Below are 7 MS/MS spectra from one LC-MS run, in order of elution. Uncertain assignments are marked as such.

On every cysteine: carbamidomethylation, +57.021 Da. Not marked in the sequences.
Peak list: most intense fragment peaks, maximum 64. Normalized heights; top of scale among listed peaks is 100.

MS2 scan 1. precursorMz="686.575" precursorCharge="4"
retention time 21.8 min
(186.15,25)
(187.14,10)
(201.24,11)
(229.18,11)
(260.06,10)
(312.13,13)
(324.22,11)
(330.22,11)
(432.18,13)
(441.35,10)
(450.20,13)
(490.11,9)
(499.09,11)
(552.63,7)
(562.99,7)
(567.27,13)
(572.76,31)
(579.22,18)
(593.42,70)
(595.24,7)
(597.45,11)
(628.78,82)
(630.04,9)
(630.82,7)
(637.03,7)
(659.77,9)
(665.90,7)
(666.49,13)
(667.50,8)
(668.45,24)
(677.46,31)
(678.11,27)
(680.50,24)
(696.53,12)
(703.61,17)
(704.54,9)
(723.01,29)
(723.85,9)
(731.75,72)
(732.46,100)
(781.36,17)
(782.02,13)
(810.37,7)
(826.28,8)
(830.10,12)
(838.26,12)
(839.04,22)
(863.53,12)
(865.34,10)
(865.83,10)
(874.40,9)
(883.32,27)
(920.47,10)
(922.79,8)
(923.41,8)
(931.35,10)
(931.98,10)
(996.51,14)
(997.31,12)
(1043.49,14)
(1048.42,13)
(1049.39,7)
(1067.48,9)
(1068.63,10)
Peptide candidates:
#1 EPIQEVNADANVGSGKPGEENEHHGK isolated at M+1, confident
Share of listed intensity explained: 26%
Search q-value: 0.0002
Order not fixed by the main ion series: E1-E5, S14-K16, P17-N21, E22-K26
Ion assignments: 731.75 is y14^2, 186.15 is y2-H2O, 579.22 is b5-H2O, 703.61 is y13^2, 781.36 is y15^2, 996.51 is b9, 312.13 is a3, 567.27 is y10^2, 450.20 is b4-H2O, 838.26 is y16^2, 696.53 is b6, 324.22 is y3-NH3, 597.45 is b5, 931.35 is y18^2, 1068.63 is b21^2, 1067.48 is b10, 810.37 is b7

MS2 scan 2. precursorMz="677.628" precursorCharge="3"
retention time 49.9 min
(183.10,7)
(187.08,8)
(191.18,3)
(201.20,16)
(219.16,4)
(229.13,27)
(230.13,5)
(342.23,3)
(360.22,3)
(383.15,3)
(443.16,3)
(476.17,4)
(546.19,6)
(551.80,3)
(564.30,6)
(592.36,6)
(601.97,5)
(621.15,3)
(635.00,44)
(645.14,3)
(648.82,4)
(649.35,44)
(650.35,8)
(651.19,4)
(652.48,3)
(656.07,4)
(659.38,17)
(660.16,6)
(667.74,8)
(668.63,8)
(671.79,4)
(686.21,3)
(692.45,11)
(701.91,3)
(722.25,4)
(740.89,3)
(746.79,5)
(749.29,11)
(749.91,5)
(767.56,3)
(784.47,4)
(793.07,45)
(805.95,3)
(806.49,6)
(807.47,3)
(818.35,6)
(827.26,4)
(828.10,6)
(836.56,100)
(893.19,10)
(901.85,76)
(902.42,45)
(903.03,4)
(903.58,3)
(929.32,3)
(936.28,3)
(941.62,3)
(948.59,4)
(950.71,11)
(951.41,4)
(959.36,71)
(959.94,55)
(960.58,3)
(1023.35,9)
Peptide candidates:
#1 IDMSSNN[Deamidated]GCMRDPTLYR, probable
Share of listed intensity explained: 60%
Order not fixed by the main ion series: G8-D12, P13-R17
Ion assignments: 836.56 is y14^2, 901.85 is y15^2, 959.36 is y16^2, 793.07 is y13^2, 649.35 is y5, 635.00 is y10^2, 229.13 is b2, 201.20 is a2, 749.29 is y12^2, 692.45 is y11^2, 950.71 is y16-H2O^2 or y16-NH3^2, 893.19 is y15-H2O^2 or y15-NH3^2, 650.35 is y5+i, 360.22 is b3, 342.23 is b3-H2O

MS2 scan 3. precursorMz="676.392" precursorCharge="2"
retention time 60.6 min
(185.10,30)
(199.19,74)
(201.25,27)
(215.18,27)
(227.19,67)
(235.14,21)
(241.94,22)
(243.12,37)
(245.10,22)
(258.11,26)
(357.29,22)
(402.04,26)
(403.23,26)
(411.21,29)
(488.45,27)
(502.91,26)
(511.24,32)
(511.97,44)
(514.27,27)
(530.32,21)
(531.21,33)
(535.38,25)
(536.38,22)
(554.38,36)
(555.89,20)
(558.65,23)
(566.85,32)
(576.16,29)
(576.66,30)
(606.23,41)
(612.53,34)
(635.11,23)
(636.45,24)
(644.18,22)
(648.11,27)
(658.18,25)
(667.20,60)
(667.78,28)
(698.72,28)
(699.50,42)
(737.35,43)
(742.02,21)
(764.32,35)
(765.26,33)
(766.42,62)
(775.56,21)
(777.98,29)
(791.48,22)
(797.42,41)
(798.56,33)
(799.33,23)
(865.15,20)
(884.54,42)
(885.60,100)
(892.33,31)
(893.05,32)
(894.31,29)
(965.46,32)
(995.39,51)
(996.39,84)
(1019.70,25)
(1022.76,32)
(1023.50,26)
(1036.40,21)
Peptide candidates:
#1 AEEHSVAILLLR isolated at M+1, likely
Ion assignments: 667.20 is precursor-H2O^2, 884.54 is y8, 797.42 is y7, 554.38 is b5, 511.24 is y9^2, 576.16 is y10^2, 201.25 is b2, 514.27 is y4, 635.11 is b6-H2O

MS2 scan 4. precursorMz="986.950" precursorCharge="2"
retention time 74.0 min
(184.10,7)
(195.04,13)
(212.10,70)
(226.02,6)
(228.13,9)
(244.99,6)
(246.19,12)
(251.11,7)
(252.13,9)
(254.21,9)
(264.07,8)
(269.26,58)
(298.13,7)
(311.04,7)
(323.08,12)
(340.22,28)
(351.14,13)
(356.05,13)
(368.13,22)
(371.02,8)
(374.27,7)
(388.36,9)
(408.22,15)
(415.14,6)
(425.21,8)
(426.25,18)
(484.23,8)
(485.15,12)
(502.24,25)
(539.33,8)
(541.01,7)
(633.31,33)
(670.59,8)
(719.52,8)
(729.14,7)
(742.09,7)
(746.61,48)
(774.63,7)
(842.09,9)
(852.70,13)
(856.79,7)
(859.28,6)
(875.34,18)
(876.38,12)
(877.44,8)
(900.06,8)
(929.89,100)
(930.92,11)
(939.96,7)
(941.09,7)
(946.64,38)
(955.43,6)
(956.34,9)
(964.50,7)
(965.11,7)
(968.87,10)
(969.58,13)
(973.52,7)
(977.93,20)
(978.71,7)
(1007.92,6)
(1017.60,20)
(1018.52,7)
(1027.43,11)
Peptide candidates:
#1 NPGVGN[Deamidated]GDDEAAELMQQVK, likely
Ion assignments: 929.89 is y18^2, 212.10 is b2, 269.26 is b3, 746.61 is y6, 946.64 is y8, 633.31 is y5, 340.22 is a4, 502.24 is y4, 368.13 is b4, 977.93 is precursor-H2O^2, 1017.60 is y9, 875.34 is y7, 408.22 is b5-NH3, 195.04 is b2-NH3, 351.14 is b4-NH3, 246.19 is y2, 876.38 is y7+i, 1027.43 is b11, 956.34 is b10, 252.13 is b3-NH3, 228.13 is y2-H2O, 425.21 is b5, 484.23 is y4-H2O, 1018.52 is y9+i, 251.11 is b3-H2O, 184.10 is a2, 374.27 is y3

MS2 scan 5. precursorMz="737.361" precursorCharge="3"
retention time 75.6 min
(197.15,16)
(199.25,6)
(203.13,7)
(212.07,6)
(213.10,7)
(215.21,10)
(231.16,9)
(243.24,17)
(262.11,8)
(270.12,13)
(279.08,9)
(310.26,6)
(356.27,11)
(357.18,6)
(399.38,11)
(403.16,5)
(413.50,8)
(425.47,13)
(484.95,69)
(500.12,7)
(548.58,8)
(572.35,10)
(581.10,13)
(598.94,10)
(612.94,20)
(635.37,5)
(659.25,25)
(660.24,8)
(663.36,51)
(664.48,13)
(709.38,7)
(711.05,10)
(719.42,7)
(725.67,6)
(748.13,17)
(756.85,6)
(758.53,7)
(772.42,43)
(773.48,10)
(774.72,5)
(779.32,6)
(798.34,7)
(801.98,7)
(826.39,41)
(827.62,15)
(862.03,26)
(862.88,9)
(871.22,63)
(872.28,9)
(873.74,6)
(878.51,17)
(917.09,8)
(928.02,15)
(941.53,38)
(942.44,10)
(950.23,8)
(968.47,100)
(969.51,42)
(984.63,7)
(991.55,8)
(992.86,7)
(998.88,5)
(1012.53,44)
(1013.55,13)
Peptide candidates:
#1 RLETYYN[Deamidated]ATEPVISFYDK, probable
Share of listed intensity explained: 64%
Order not fixed by the main ion series: R1-L2, T9-E10, D17-K18
Ion assignments: 968.47 is y8, 484.95 is y8^2, 871.22 is y7, 663.36 is b5, 1012.53 is b8, 772.42 is y6, 969.51 is y8+i, 826.39 is b6, 941.53 is b7, 659.25 is y5, 612.94 is b10-H2O^2, 270.12 is b2, 664.48 is b5+i, 1013.55 is b8+i, 399.38 is b3, 572.35 is y4, 773.48 is y6+i, 942.44 is b7+i, 711.05 is b12-H2O^2, 872.28 is y7+i, 262.11 is y2, 660.24 is y5+i, 213.10 is y3^2, 500.12 is b4

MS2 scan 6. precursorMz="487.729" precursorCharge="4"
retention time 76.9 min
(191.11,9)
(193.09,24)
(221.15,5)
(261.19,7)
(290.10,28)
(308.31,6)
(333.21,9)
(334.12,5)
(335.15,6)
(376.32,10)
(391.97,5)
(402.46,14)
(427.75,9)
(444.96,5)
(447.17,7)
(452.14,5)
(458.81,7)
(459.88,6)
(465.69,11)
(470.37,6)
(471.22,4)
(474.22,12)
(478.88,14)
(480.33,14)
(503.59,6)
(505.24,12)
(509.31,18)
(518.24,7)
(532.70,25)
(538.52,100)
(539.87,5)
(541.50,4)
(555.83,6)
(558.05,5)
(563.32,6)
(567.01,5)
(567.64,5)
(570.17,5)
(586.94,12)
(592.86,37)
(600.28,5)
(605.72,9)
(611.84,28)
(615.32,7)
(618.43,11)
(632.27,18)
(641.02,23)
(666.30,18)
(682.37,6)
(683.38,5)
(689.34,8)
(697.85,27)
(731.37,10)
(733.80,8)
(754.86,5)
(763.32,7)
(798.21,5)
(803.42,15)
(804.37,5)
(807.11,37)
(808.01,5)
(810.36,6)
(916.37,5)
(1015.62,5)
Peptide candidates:
#1 N[Deamidated]GYSMNHQVIHWFWK, probable
#2 NGYSMN[Deamidated]HQVIHWFWK, unlikely
Positional isomers that this scan does not fully resolve.
Share of listed intensity explained: 49%
Order not fixed by the main ion series: H7-Q8, V9-I10, W14-K15
Ion assignments under the best match: 538.52 is y12^3, 592.86 is y13^3, 807.11 is y12^2, 611.84 is y14^3, 697.85 is y10^2, 641.02 is y9^2, 509.31 is y11^3, 666.30 is y4, 803.42 is y5, 402.46 is y5^2, 480.33 is y3, 465.69 is y10^3, 333.21 is y2, 427.75 is y9^3, 763.32 is y11^2, 1015.62 is y7, 804.37 is y5+i

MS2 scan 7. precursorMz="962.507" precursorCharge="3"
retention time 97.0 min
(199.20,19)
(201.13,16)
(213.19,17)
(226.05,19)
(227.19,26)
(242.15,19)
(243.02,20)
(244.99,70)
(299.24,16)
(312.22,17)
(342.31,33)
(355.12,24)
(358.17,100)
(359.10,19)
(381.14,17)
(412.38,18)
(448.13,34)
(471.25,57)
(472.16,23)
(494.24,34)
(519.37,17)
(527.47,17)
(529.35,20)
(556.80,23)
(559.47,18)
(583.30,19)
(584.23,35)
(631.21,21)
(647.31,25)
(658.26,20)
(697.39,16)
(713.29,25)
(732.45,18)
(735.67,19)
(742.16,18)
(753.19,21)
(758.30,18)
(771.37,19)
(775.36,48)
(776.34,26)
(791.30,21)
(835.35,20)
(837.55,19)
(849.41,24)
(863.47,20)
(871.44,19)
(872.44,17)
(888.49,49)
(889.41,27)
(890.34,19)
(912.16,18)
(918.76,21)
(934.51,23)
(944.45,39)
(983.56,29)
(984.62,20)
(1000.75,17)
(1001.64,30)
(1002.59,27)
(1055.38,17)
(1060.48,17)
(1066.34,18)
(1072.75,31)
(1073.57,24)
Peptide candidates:
#1 DELILEGN[Deamidated]DIELVSNSAALIQQATTVK, possible
#2 DELILEGNDIELVSN[Deamidated]SAALIQQATTVK, unlikely
#3 DELILEGNDIELVSNSAALIQQATTVK isolated at M+1, unlikely
Ion assignments under the best match: 358.17 is b3, 244.99 is b2, 471.25 is b4, 888.49 is y8, 775.36 is y7, 584.23 is b5, 448.13 is y4, 1072.75 is y10, 1001.64 is y9, 983.56 is y9-H2O, 889.41 is y8+i, 776.34 is y7+i, 647.31 is y6, 713.29 is b6, 1073.57 is y10+i, 472.16 is b4+i, 984.62 is y9-H2O+i, 871.44 is y8-NH3, 771.37 is b14^2, 359.10 is b3+i, 519.37 is y5

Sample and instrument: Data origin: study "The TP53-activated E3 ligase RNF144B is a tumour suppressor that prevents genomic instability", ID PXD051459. Sample organism: Mus musculus. Sample details: material: oncogene-expressing (E1A, HRas G12V) mouse embryonic fibroblasts; genotype: Rnf144b knockdown (shRNA); medium: DMEM with 10% FBS. The digest was prepared with trypsin. The measurements used Orbitrap Eclipse as the mass spectrometer and HCD for fragmentation. Fragment m/z values are accurate only to about 0.5.